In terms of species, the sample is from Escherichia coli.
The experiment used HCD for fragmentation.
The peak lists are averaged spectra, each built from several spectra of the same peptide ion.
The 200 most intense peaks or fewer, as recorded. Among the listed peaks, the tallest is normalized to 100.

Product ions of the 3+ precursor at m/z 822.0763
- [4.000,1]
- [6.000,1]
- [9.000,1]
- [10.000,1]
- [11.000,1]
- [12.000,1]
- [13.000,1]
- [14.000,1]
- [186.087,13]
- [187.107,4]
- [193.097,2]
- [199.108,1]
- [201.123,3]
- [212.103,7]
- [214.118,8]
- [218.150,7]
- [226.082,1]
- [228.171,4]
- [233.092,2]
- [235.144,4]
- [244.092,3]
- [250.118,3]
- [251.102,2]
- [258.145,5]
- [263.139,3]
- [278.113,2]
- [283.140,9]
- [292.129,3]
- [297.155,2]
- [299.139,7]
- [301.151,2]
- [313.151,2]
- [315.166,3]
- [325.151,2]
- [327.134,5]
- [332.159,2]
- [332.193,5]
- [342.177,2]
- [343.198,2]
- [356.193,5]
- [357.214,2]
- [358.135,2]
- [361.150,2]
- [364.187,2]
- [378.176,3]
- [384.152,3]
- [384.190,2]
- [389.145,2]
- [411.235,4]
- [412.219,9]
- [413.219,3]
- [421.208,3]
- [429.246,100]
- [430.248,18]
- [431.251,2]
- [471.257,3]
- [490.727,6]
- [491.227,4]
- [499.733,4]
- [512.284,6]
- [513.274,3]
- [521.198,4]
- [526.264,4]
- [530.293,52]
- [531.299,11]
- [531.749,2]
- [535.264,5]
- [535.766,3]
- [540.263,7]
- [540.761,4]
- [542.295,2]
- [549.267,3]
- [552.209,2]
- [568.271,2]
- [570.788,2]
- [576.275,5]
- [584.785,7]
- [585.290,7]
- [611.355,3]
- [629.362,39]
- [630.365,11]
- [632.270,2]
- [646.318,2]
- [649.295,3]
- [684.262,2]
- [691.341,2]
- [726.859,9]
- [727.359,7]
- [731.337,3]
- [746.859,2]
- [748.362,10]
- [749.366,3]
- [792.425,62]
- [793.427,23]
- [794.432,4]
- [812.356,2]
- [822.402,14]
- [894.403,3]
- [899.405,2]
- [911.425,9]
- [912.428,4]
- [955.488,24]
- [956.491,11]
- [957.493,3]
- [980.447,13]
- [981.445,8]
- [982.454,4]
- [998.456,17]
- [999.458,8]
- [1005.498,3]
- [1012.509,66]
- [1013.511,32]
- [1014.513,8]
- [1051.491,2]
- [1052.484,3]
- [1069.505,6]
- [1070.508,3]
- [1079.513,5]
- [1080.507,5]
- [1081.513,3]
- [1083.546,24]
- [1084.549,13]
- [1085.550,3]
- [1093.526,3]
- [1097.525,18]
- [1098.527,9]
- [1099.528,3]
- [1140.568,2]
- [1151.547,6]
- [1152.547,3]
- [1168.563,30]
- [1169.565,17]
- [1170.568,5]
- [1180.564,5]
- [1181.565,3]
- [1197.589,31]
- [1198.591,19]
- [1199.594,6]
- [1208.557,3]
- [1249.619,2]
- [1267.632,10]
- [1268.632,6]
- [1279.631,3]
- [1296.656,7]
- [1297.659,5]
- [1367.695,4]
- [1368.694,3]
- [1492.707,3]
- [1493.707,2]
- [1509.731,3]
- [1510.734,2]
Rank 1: VKDQNYYSVAVNAGYYVTPNAK
Assignment confidence: near certain
Modified residues: none
From protein: Protease 7 (ompT, P09169)
Residues: 245-266
Species: Escherichia coli
Peak assignments: 429.246 (y4), 1012.509 (y9), 792.425 (y7), 530.293 (y5), 629.362 (y6), 1013.511 (y9 13C), 1197.589 (y11), 1168.563 (b10), 955.488 (y8), 1083.546 (y10), 793.427 (y7 13C), 1198.591 (y11 13C), 430.248 (y4 13C), 1097.525 (b9), 1169.565 (b10 13C), 998.456 (b8), 186.087 (internal NA), 980.447 (b8-H2O), 1084.549 (y10 13C), 956.491 (y8 13C), 531.299 (y5 13C), 630.365 (y6 13C), 1267.632 (b11), 748.362 (b6), 1098.527 (b9 13C), 911.425 (b7), 726.859 (b13++), 412.219 (y4-NH3), 283.140 (internal PNA), 214.118 (internal VN), 981.445 (b8-H2O 13C), 1014.513 (y9 13C2), 999.458 (b8 13C), 1296.656 (y12), 585.290 (b10++ 13C), 218.150 (y2), 727.359 (b13++ 13C), 299.139 (internal YY-CO), 212.103 (internal PN), 540.263 (b9-H2O++), 584.785 (b10++), 490.727 (b8-H2O++), 512.284 (y5-H2O), 1268.632 (b11 13C), 1151.547 (b10-NH3), 1199.594 (y11 13C2), 258.145 (internal SVA), 1180.564 (y11-NH3), 332.193 (y3), 1297.659 (y12 13C), 576.275 (b10-NH3++), 356.193 (internal AVNA), 1079.513 (b9-H2O), 1170.568 (b10 13C2), 1080.507 (b9-H2O 13C), 327.134 (internal YY), 235.144 (internal YV-CO), 1367.695 (y13), 794.432 (y7 13C2), 491.227 (b8-H2O++ 13C), 411.235 (y4-H2O), 912.428 (b7 13C), 228.171 (b2), 187.107 (internal SV), 982.454 (b8-H2O 13C2), 540.761 (b9-H2O++ 13C), 499.733 (b8++), 521.198 (internal DQNY), 1085.550 (y10 13C2), 549.267 (b9++), 201.123 (y2-NH3), 749.366 (b6 13C), 731.337 (b6-NH3), 611.355 (y6-H2O), 1368.694 (y13 13C), 244.092 (internal DQ), 315.166 (y3-NH3), 1509.731 (b14), 957.493 (y8 13C2), 263.139 (internal YV), 1492.707 (b14-NH3), 1181.565 (y11-NH3 13C), 384.152 (internal GYY), 292.129 (internal AGY), 250.118 (internal NY-CO), 894.403 (b7-NH3), 1152.547 (b10-NH3 13C), 421.208 (internal YSVA), 413.219 (y4-NH3 13C), 471.257 (b4), 1099.528 (b9 13C2), 1279.631 (y12-NH3), 1081.513 (b9-H2O 13C2), 1510.734 (b14 13C), 746.859 (b14-NH3++), 384.190 (internal TPNA), 278.113 (internal NY), 364.187 (internal YVT), 358.135 (internal DQN), 568.271 (b5-NH3), 343.198 (b3), 1249.619 (b11-H2O), 691.341 (b12++), 233.092 (internal YS-H2O), 357.214 (internal SVAV), 313.151 (internal TPN), 1493.707 (b14-NH3 13C), 1140.568 (a10), 431.251 (y4 13C2), 251.102 (internal YS), 342.177 (internal VNAG), 199.108 (internal TP)